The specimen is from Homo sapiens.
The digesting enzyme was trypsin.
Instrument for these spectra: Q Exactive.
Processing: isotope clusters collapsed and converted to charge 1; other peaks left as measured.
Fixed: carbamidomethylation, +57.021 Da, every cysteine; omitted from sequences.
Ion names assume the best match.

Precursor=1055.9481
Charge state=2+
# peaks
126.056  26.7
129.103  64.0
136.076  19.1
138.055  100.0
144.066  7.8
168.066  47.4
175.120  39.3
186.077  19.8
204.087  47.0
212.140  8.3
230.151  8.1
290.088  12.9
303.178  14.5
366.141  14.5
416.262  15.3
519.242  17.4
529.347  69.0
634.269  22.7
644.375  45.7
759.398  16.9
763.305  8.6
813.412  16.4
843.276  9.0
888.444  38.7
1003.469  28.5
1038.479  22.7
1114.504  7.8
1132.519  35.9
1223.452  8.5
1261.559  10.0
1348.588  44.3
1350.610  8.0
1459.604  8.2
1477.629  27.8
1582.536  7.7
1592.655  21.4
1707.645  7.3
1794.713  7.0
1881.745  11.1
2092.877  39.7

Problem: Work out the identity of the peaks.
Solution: 175.120 y1 +R, 303.178 y2 +Q, 416.262 y3 +L, 529.347 y4 +L, 644.375 y5 +D, 759.398 y6 +D, 888.444 y7 +E, 1003.469 y8 +D, 1132.519 y9 +E, 1261.559 y10 +E, 1348.588 y11 +S, 1477.629 y12 +E, 1592.655 y13 +D, 1794.713 y15 +SD, 1881.745 y16 +S, 230.151 b2 +KT, 519.242 b5 +SSD, 634.269 b6 +D, 763.305 b7 +E, 1223.452 b11, 1582.536 b14 +EDD, 1114.504 y9-H2O, 1459.604 y12-H2O, 212.140 b2-H2O

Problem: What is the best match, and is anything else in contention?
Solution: KTSSDDESEEDEDDLLQR (confidence 0.99)